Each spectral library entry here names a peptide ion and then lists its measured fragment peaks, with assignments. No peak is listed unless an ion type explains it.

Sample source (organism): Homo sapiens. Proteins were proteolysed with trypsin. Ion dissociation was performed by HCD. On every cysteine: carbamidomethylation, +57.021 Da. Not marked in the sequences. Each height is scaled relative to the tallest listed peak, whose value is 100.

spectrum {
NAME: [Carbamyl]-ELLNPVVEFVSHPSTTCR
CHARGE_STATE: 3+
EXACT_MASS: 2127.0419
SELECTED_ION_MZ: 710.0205
197.1281;12 [PV internal] 199.1801;6 [LL-CO internal] 212.1031;5 [NP internal] 227.1752;6 [LL internal] 228.1335;8 [LN internal]
258.1443;10 [a(2)] 268.1286;2 [b(2)-H2O] 277.1177;2 [EF internal] 286.1390;99 [b(2)] 296.1961;9 [PVV internal]
311.1705;11 [NPV internal] 341.2175;14 [LLN internal] 371.2289;3 [a(3)] 376.1852;3 [VEF internal] 399.2227;21 [b(3)]
410.2383;4 [NPVV internal] 425.2377;10 [PVVE internal] 429.6982;3 [y(7)++] 436.1975;2 [y(3)] 473.2159;3 [y(8)++]
513.2658;3 [b(4)] 522.7487;3 [y(9)++] 572.3085;7 [PVVEF internal] 577.2815;2 [y(15)+++] 596.2805;8 [y(10)++]
624.2750;2 [y(5)] 660.8014;10 [y(11)++] 721.3273;53 [y(6)] 759.8687;8 [y(13)++] 799.3928;4 [y(14)-H2O++]
808.3961;100 [y(14)++] 856.4107;2 [y(15)-H2O++] 856.9027;5 [y(15)-NH3++] 858.3861;19 [y(7)] 865.4182;43 [y(15)++]
921.9576;10 [y(16)++] 945.4177;35 [y(8)] 978.5001;6 [y(17)++] 1044.4858;16 [y(9)] 1191.5530;14 [y(10)]
1320.5988;16 [y(11)] 1419.6642;13 [y(12)]
}
Posterior probability: 0.99

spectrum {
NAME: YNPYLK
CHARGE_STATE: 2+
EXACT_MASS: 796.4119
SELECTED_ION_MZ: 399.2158
129.1032;14 [y(1)-H2O] 130.0871;8 [y(1)-NH3] 136.0765;100 [immonium Y] 147.1136;11 [y(1)] 212.1040;2 [NP internal]
233.1295;22 [PY-CO internal] 242.1879;7 [y(2)-H2O] 250.1199;5 [a(2)] 260.1983;30 [y(2)] 260.6616;2 [y(4)++]
261.0884;18 [b(2)-NH3] 261.1244;41 [PY internal] 278.1150;13 [b(2)] 357.1558;3 [b(3)-H2O] 358.1404;3 [b(3)-NH3]
374.2093;16 [PYL internal] 423.2625;11 [y(3)] 488.2524;2 [NPYL internal] 502.3034;2 [y(4)-H2O] 520.3162;60 [y(4)]
617.3351;2 [y(5)-NH3] 634.3597;6 [y(5)]
}
Posterior probability: 0.99